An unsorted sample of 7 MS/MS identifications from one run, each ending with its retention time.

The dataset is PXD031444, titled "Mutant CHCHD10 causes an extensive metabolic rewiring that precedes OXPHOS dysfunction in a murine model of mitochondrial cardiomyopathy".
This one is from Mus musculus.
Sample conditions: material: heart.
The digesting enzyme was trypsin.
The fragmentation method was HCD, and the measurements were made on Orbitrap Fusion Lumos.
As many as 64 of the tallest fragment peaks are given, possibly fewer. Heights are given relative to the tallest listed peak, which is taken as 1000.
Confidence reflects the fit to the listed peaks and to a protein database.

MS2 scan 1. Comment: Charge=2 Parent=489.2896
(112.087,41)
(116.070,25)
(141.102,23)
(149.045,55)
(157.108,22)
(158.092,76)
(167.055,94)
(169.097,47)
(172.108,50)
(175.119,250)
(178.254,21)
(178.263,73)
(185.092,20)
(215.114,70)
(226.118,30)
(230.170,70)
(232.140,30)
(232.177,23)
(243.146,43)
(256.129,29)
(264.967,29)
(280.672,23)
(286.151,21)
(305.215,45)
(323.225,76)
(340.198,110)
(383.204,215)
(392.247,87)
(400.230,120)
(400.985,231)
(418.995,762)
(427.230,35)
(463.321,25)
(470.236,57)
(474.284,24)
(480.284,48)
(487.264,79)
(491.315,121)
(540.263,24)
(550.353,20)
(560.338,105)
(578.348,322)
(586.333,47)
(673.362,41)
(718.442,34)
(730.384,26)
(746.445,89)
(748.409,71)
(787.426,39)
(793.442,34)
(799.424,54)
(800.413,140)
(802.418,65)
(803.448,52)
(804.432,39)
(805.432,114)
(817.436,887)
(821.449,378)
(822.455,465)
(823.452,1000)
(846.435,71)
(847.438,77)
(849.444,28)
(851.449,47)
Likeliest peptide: (tmtpro)-SVSPAGR
ID confidence: 0.99
Peak assignments:
(112.087,41) immonium R-17
(116.070,25) ?
(141.102,23) ?
(149.045,55) ?
(157.108,22) y1-18
(158.092,76) y1-17
(167.055,94) ?
(169.097,47) ?
(172.108,50) ?
(175.119,250) y1
(178.254,21) ?
(178.263,73) ?
(185.092,20) ?
(215.114,70) y2-17
(226.118,30) int. PAG
(230.170,70) ?
(232.140,30) y2
(232.177,23) ?
(243.146,43) ?
(256.129,29) int. SPA
(264.967,29) ?
(280.672,23) ?
(286.151,21) y3-17
(305.215,45) cleaved tag
(323.225,76) ?
(340.198,110) ?
(383.204,215) y4-17
(392.247,87) b1
(400.230,120) y4
(400.985,231) ?
(418.995,762) ?
(427.230,35) ?
(463.321,25) a2
(470.236,57) y5-17
(474.284,24) ?
(480.284,48) precursor-18^2
(487.264,79) y5
(491.315,121) b2
(540.263,24) ?
(550.353,20) a3
(560.338,105) b3-18
(578.348,322) b3
(586.333,47) y6
(673.362,41) ?
(718.442,34) a5
(730.384,26) ?
(746.445,89) b5
(748.409,71) ?
(787.426,39) ?
(793.442,34) ?
(799.424,54) ?
(800.413,140) ?
(802.418,65) ?
(803.448,52) ?
(804.432,39) ?
(805.432,114) ?
(817.436,887) ?
(821.449,378) ?
(822.455,465) ?
(823.452,1000) ?
(846.435,71) ?
(847.438,77) ?
(849.444,28) ?
(851.449,47) ?
Elution time: 12.2 minutes

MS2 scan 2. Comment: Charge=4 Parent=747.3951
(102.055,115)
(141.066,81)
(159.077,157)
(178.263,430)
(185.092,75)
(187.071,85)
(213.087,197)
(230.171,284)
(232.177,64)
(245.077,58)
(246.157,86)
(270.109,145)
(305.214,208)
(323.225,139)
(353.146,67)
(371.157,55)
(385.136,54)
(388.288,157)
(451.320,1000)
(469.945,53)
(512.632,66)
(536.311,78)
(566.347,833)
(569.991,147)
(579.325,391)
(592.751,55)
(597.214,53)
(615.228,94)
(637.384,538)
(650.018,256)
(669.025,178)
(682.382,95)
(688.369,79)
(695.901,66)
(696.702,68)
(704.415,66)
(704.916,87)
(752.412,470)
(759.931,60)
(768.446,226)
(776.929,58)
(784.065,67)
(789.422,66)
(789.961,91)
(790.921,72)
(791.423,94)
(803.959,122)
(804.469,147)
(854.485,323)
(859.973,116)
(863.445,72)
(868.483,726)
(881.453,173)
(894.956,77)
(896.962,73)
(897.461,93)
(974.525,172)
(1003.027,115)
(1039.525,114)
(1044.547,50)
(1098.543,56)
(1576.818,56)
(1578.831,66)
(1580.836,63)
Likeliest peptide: (tmtpro)-QK(tmtpro)QREEQAEPDGTEDADK(tmtpro)
ID confidence: 0.99
Peak assignments:
(102.055,115) immonium E
(141.066,81) int. GT-18
(159.077,157) int. GT
(178.263,430) ?
(185.092,75) int. PD-28
(187.071,85) int. DA
(213.087,197) int. PD
(230.171,284) ?
(232.177,64) ?
(245.077,58) int. ED
(246.157,86) ?
(270.109,145) int. PDG
(305.214,208) cleaved tag
(323.225,139) ?
(353.146,67) ?
(371.157,55) int. PDGT
(385.136,54) ?
(388.288,157) ?
(451.320,1000) y1
(469.945,53) b6^3
(512.632,66) b7^3
(536.311,78) b8^3
(566.347,833) y2
(569.991,147) ?
(579.325,391) b9^3
(592.751,55) ?
(597.214,53) ?
(615.228,94) int. PDGTED
(637.384,538) y3
(650.018,256) b11^3
(669.025,178) b12^3
(682.382,95) ?
(688.369,79) ?
(695.901,66) b6-17^2
(696.702,68) ?
(704.415,66) b6^2
(704.916,87) b6^2 isotope
(752.412,470) y4
(759.931,60) b7-17^2
(768.446,226) b7^2
(776.929,58) ?
(784.065,67) b15^3
(789.422,66) ?
(789.961,91) ?
(790.921,72) ?
(791.423,94) ?
(803.959,122) b8^2
(804.469,147) ?
(854.485,323) ?
(859.973,116) b9-17^2
(863.445,72) y5-18
(868.483,726) b9^2
(881.453,173) y5
(894.956,77) ?
(896.962,73) ?
(897.461,93) ?
(974.525,172) b11^2
(1003.027,115) b12^2
(1039.525,114) y7
(1044.547,50) b13-18^2
(1098.543,56) ?
(1576.818,56) ?
(1578.831,66) ?
(1580.836,63) ?
Elution time: 16.5 minutes

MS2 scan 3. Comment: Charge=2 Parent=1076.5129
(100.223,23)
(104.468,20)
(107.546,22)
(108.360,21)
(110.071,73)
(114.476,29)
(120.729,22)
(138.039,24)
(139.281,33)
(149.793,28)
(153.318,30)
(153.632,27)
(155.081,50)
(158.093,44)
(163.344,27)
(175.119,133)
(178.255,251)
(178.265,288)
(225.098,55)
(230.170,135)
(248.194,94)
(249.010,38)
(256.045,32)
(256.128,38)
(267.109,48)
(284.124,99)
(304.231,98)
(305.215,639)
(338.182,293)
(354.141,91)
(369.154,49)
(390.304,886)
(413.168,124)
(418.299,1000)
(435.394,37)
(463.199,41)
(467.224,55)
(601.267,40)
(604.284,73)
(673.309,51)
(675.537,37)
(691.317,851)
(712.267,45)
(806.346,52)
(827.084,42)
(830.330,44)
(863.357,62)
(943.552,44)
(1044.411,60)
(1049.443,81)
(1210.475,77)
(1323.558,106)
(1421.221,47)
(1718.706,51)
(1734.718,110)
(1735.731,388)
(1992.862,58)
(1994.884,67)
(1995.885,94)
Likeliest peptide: (tmtpro)-LPGEELC(cam)WGDSHEYR
ID confidence: 0.99
Peak assignments:
(100.223,23) ?
(104.468,20) ?
(107.546,22) ?
(108.360,21) ?
(110.071,73) immonium H
(114.476,29) ?
(120.729,22) ?
(138.039,24) ?
(139.281,33) ?
(149.793,28) ?
(153.318,30) ?
(153.632,27) ?
(155.081,50) int. PG
(158.093,44) y1-17
(163.344,27) ?
(175.119,133) y1
(178.255,251) ?
(178.265,288) ?
(225.098,55) int. SH
(230.170,135) ?
(248.194,94) ?
(249.010,38) ?
(256.045,32) ?
(256.128,38) ?
(267.109,48) int. HE
(284.124,99) int. PGE
(304.231,98) ?
(305.215,639) cleaved tag
(338.182,293) y2
(354.141,91) int. SHE
(369.154,49) ?
(390.304,886) a1
(413.168,124) int. PGEE
(418.299,1000) b1
(435.394,37) ?
(463.199,41) ?
(467.224,55) y3
(601.267,40) ?
(604.284,73) y4
(673.309,51) y5-18
(675.537,37) ?
(691.317,851) y5
(712.267,45) ?
(806.346,52) y6
(827.084,42) ?
(830.330,44) ?
(863.357,62) y7
(943.552,44) ?
(1044.411,60) ?
(1049.443,81) y8
(1210.475,77) ?
(1323.558,106) ?
(1421.221,47) ?
(1718.706,51) ?
(1734.718,110) y14
(1735.731,388) ?
(1992.862,58) ?
(1994.884,67) ?
(1995.885,94) ?
Elution time: 56.9 minutes

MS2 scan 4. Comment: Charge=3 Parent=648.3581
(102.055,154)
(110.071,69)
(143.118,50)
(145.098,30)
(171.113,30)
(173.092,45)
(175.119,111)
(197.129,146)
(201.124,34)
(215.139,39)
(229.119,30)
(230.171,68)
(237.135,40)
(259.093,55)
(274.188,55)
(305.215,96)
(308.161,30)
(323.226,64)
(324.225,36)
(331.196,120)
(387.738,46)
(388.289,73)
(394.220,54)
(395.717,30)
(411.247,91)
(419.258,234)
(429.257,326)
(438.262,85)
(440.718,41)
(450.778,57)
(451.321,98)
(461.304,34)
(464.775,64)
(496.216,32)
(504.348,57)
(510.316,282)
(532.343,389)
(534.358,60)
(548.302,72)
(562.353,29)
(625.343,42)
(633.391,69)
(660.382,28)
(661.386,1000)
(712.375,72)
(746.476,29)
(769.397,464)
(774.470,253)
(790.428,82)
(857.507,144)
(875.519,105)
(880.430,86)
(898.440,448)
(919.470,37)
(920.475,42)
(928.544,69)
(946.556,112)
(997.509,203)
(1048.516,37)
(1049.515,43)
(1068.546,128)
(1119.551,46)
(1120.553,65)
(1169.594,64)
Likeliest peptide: (tmtpro)-NLELTAVEGSDVHVR
ID confidence: 0.99
Peak assignments:
(102.055,154) immonium E
(110.071,69) immonium H
(143.118,50) int. AV-28
(145.098,30) int. TA-28
(171.113,30) int. AV
(173.092,45) int. TA
(175.119,111) y1
(197.129,146) int. LT-18
(201.124,34) int. VE-28
(215.139,39) int. LT
(229.119,30) int. VE
(230.171,68) ?
(237.135,40) int. VH
(259.093,55) ?
(274.188,55) y2
(305.215,96) cleaved tag
(308.161,30) ?
(323.226,64) ?
(324.225,36) ?
(331.196,120) ?
(387.738,46) ?
(388.289,73) ?
(394.220,54) y3-17
(395.717,30) ?
(411.247,91) y3
(419.258,234) b1
(429.257,326) ?
(438.262,85) ?
(440.718,41) y8-18^2
(450.778,57) ?
(451.321,98) ?
(461.304,34) ?
(464.775,64) ?
(496.216,32) ?
(504.348,57) a2
(510.316,282) y4
(532.343,389) b2
(534.358,60) ?
(548.302,72) ?
(562.353,29) ?
(625.343,42) y5
(633.391,69) a3
(660.382,28) ?
(661.386,1000) b3
(712.375,72) y6
(746.476,29) a4
(769.397,464) y7
(774.470,253) b4
(790.428,82) ?
(857.507,144) b5-18
(875.519,105) b5
(880.430,86) y8-18
(898.440,448) y8
(919.470,37) ?
(920.475,42) ?
(928.544,69) b6-18
(946.556,112) b6
(997.509,203) y9
(1048.516,37) ?
(1049.515,43) ?
(1068.546,128) y10
(1119.551,46) ?
(1120.553,65) ?
(1169.594,64) y11
Elution time: 50.9 minutes

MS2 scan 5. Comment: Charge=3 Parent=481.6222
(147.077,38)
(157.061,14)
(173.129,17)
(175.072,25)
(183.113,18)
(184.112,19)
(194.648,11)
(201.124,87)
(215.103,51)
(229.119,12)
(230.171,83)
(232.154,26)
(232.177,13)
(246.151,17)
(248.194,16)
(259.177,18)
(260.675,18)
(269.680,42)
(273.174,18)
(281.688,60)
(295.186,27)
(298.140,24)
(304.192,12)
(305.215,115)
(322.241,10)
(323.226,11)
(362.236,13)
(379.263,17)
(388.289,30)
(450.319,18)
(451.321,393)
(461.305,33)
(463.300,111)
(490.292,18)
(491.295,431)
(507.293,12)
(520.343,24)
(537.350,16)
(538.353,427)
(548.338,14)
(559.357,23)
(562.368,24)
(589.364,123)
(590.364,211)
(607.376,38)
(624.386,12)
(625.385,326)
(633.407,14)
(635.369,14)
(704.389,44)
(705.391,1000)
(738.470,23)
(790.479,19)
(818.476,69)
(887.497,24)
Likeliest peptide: (tmtpro)-WVDLSSK(tmtpro)
ID confidence: 0.99
Peak assignments:
(147.077,38) int. SS-28
(157.061,14) int. SS-18
(173.129,17) int. LS-28
(175.072,25) int. SS
(183.113,18) int. LS-18
(184.112,19) ?
(194.648,11) ?
(201.124,87) int. LS
(215.103,51) int. VD
(229.119,12) int. DL
(230.171,83) ?
(232.154,26) ?
(232.177,13) ?
(246.151,17) ?
(248.194,16) ?
(259.177,18) ?
(260.675,18) y2-18^2
(269.680,42) y2^2
(273.174,18) ?
(281.688,60) ?
(295.186,27) ?
(298.140,24) ?
(304.192,12) y3-18^2
(305.215,115) cleaved tag
(322.241,10) ?
(323.226,11) ?
(362.236,13) ?
(379.263,17) ?
(388.289,30) ?
(450.319,18) ?
(451.321,393) y1
(461.305,33) ?
(463.300,111) a1
(490.292,18) ?
(491.295,431) b1
(507.293,12) ?
(520.343,24) y2-18
(537.350,16) ?
(538.353,427) y2
(548.338,14) ?
(559.357,23) ?
(562.368,24) a2
(589.364,123) ?
(590.364,211) b2
(607.376,38) y3-18
(624.386,12) ?
(625.385,326) y3
(633.407,14) ?
(635.369,14) ?
(704.389,44) ?
(705.391,1000) b3
(738.470,23) y4
(790.479,19) a4
(818.476,69) b4
(887.497,24) b5-18
Elution time: 61.0 minutes

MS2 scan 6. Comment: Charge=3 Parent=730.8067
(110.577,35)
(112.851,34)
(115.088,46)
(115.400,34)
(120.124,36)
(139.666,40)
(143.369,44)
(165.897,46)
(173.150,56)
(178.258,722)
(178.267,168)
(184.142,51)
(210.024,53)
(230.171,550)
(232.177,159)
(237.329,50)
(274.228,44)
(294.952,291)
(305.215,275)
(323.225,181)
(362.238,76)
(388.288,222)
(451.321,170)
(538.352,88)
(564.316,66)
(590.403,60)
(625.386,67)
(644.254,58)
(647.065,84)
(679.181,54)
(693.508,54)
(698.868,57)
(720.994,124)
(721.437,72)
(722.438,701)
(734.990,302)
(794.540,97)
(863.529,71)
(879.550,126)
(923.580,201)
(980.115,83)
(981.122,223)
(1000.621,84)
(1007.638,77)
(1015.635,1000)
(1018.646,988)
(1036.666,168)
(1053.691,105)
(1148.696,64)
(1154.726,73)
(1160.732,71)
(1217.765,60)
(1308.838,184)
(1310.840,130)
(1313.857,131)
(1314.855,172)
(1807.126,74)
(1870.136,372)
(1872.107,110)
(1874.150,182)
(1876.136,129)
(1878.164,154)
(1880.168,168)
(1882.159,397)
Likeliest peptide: (tmtpro)-GK(tmtpro)EIK(tmtpro)PSSK(tmtpro)
ID confidence: 0.99
Peak assignments:
(110.577,35) ?
(112.851,34) ?
(115.088,46) ?
(115.400,34) ?
(120.124,36) ?
(139.666,40) ?
(143.369,44) ?
(165.897,46) ?
(173.150,56) ?
(178.258,722) ?
(178.267,168) ?
(184.142,51) ?
(210.024,53) ?
(230.171,550) ?
(232.177,159) ?
(237.329,50) ?
(274.228,44) ?
(294.952,291) ?
(305.215,275) cleaved tag
(323.225,181) ?
(362.238,76) b1
(388.288,222) ?
(451.321,170) y1
(538.352,88) y2
(564.316,66) ?
(590.403,60) ?
(625.386,67) y3
(644.254,58) ?
(647.065,84) ?
(679.181,54) ?
(693.508,54) ?
(698.868,57) ?
(720.994,124) ?
(721.437,72) ?
(722.438,701) y4
(734.990,302) b5^2
(794.540,97) b2
(863.529,71) ?
(879.550,126) ?
(923.580,201) b3
(980.115,83) ?
(981.122,223) ?
(1000.621,84) ?
(1007.638,77) ?
(1015.635,1000) ?
(1018.646,988) b4-18
(1036.666,168) b4
(1053.691,105) ?
(1148.696,64) ?
(1154.726,73) ?
(1160.732,71) ?
(1217.765,60) ?
(1308.838,184) ?
(1310.840,130) ?
(1313.857,131) ?
(1314.855,172) ?
(1807.126,74) ?
(1870.136,372) ?
(1872.107,110) ?
(1874.150,182) ?
(1876.136,129) ?
(1878.164,154) ?
(1880.168,168) ?
(1882.159,397) ?
Elution time: 26.2 minutes

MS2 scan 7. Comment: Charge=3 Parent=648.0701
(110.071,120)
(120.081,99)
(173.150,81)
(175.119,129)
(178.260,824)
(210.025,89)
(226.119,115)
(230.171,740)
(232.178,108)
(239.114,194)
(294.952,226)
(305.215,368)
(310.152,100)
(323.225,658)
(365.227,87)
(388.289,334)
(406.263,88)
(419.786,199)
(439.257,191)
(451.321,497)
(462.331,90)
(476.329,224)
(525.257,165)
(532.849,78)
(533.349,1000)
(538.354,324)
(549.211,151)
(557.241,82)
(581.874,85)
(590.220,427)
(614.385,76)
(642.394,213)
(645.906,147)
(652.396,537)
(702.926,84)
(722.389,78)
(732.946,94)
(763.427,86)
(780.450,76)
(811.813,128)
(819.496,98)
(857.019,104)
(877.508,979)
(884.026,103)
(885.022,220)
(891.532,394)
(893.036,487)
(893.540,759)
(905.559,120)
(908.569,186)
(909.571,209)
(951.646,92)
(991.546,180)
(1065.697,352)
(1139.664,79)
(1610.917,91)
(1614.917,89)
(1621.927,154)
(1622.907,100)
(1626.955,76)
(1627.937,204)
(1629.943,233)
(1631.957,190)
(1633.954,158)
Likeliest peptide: (tmtpro)-TK(tmtpro)LNPQNSK(tmtpro)
ID confidence: 0.99
Peak assignments:
(110.071,120) ?
(120.081,99) ?
(173.150,81) ?
(175.119,129) ?
(178.260,824) ?
(210.025,89) ?
(226.119,115) ?
(230.171,740) ?
(232.178,108) ?
(239.114,194) ?
(294.952,226) ?
(305.215,368) cleaved tag
(310.152,100) ?
(323.225,658) ?
(365.227,87) ?
(388.289,334) ?
(406.263,88) b1
(419.786,199) b2^2
(439.257,191) y5^2
(451.321,497) y1
(462.331,90) ?
(476.329,224) b3^2
(525.257,165) ?
(532.849,78) ?
(533.349,1000) b4^2
(538.354,324) y2
(549.211,151) ?
(557.241,82) ?
(581.874,85) b5^2
(590.220,427) ?
(614.385,76) ?
(642.394,213) precursor-17^3
(645.906,147) b6^2
(652.396,537) y3
(702.926,84) b7^2
(722.389,78) ?
(732.946,94) ?
(763.427,86) y4-17
(780.450,76) y4
(811.813,128) ?
(819.496,98) ?
(857.019,104) ?
(877.508,979) y5
(884.026,103) ?
(885.022,220) ?
(891.532,394) ?
(893.036,487) ?
(893.540,759) ?
(905.559,120) ?
(908.569,186) ?
(909.571,209) ?
(951.646,92) b3
(991.546,180) y6
(1065.697,352) b4
(1139.664,79) ?
(1610.917,91) ?
(1614.917,89) ?
(1621.927,154) ?
(1622.907,100) ?
(1626.955,76) ?
(1627.937,204) ?
(1629.943,233) ?
(1631.957,190) ?
(1633.954,158) ?
Elution time: 26.7 minutes